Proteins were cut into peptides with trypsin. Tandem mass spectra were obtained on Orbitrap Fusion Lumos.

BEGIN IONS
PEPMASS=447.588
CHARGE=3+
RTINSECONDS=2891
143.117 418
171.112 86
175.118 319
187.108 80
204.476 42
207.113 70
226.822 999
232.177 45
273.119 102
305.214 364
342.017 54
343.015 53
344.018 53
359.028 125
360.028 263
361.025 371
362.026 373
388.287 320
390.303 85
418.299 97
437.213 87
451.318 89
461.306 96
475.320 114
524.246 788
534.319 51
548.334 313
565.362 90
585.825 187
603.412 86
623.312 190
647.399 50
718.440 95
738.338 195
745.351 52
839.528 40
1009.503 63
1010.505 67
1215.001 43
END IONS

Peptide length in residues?
Peptide length = 9 residues.

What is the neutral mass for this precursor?
That works out to 1339.742 Da: (m/z − 1.00728) × 3.

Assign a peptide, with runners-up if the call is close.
{"GIK(tmtpro)DVSFDR": "99%"}

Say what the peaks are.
[(143.117, "a2"), (171.112, "b2"), (175.118, "y1"), (273.119, "y2-NH3"), (305.214, "tag ion"), (437.213, "y3"), (524.246, "y4"), (585.825, "y7^2"), (603.412, "b3"), (623.312, "y5"), (647.399, "int. K(tmtpro)DV"), (718.440, "b4"), (738.338, "y6")]